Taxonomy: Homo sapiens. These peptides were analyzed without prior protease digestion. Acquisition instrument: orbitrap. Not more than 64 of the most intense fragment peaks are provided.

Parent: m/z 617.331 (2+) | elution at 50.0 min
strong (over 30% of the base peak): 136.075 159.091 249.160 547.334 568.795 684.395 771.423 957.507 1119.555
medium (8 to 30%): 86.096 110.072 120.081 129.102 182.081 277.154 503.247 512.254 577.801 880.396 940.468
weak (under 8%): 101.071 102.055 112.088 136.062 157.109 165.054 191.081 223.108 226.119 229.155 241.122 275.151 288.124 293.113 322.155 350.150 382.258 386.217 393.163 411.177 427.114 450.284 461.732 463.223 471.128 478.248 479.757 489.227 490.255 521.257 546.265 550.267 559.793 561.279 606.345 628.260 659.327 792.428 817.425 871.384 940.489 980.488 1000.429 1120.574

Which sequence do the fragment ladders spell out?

Precursor (2+) at m/z 617.331: neutral mass 1232.647 Da.

y ladder (C-terminus first), start = water + proton (19.018):
y? 450.284: +431.266 = a gap (residues unknown)
y? 547.334: +97.050 = P
y? 684.395: +137.061 = H
y? 771.423: +87.028 = S
y? 957.507: +186.084 = W
y? 1120.574: +163.067 = Y
Spacing between the final y ion and MH+: 113.08 = L/I

b ladder, read from the N-terminal end, beginning with a proton (1.007):
b2 277.154: +276.147 = a mass that would fit L/I + Y
b4 550.267: +273.113 = a mass that would fit S + W
b? 940.489: +390.222 = a gap (residues unknown)
How far from the last b ion to MH+ minus water? 275.16 = a mass that would fit F + K

Given the precursor mass, the b ion at 940.489 and the y ion at 450.284 break bonds that are 156.11 apart: R

From these steps alone: LYWSHPR<275.16>. Read L as L or I.

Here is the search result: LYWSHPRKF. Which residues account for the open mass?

KF accounts for the 275.16 gap (calc. 275.163).
The peptide's calculated mass is 1232.645 Da.

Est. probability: 0.99
Fragment matches: 450.284 is y3; 547.334 is y4; 684.395 is y5; 771.423 is y6; 386.217 is y6++; 957.507 is y7; 1120.574 is y8; 277.154 is b2; 550.267 is b4; 940.489 is b7; 461.732 is b7-H2O++; 249.160 is a2; 322.155 is int YW-CO; 350.150 is int YW; 382.258 is int PRK; 411.177 is int WSH; 86.096 is imm L/I; 110.072 is imm H; 112.088 is imm R-NH3; 120.081 is imm F; 136.075 is imm Y; 159.091 is imm W